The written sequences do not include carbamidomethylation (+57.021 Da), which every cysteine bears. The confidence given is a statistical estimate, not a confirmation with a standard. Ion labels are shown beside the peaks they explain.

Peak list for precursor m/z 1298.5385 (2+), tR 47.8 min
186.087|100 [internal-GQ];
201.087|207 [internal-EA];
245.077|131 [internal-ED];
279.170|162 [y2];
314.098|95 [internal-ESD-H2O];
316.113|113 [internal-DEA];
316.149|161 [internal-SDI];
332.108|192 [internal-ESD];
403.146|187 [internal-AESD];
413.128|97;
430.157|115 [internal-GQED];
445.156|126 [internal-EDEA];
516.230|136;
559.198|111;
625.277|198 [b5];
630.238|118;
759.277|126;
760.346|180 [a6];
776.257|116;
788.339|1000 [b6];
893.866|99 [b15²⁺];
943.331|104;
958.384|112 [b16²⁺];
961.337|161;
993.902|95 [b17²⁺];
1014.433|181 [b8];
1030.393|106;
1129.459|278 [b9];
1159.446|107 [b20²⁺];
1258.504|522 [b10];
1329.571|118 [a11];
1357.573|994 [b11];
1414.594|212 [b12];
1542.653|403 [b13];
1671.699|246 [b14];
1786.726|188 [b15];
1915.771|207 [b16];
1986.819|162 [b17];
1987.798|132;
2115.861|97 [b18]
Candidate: VLDCHYPEDEVGQEDEAESDIF - very high
Mods: only the fixed ones | Molecular formula: C110H158N26O45S | Source protein: Complement component 1 Q subcomponent-binding protein, mitochondrial (C1QBP, Q07021) | Location: 183-204 | Order not fixed by the main ion series: V1-H5, P7-E8, S19-D20, I21-F22

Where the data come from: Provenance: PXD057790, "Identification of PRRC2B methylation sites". Sample organism: Homo sapiens. Sample conditions: strain: HEK 293T; extract: chymotrypsin digest. Protein cleavage by chymotrypsin. These are HCD spectra acquired on Q Exactive.